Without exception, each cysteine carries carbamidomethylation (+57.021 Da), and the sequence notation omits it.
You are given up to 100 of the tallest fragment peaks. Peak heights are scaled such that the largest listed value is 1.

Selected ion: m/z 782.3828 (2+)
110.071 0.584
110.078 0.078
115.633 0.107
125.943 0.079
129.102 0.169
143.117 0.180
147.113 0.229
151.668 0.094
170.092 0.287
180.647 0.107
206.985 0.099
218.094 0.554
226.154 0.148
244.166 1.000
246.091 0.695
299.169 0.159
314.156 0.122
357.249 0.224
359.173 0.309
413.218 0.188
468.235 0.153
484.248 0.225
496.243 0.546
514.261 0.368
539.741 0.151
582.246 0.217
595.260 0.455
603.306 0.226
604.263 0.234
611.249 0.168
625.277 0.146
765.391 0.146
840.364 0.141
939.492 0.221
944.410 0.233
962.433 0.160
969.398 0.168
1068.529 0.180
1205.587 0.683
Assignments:
147.113 y1
244.166 y2
357.249 y3
939.492 y8
1068.529 y9
1205.587 y10
603.306 y10++
246.091 b2
359.173 b3
625.277 b5
840.364 b7
969.398 b8
604.263 b10++
129.102 y1-H2O
226.154 y2-H2O
595.260 b10-H2O++
218.094 a2
110.071 immonium H
Putative peptide: NMIHETNEHTLPK [0.99]
PTMs: none
Elemental formula: C66H106N20O22S
Calculated mass: 1562.7511 Da
Mass error: -0.1 ppm
Matched intensity: 62%
Bond coverage: 9 of 12
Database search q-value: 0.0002
Precursor neutral mass: 1562.751 Da
Residues the ladder does not order: N1-M2, T6-N7, H9-T10

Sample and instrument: Experimental condition: material: cells. Proteins were proteolysed with trypsin. The spectra were recorded on Orbitrap Fusion Lumos.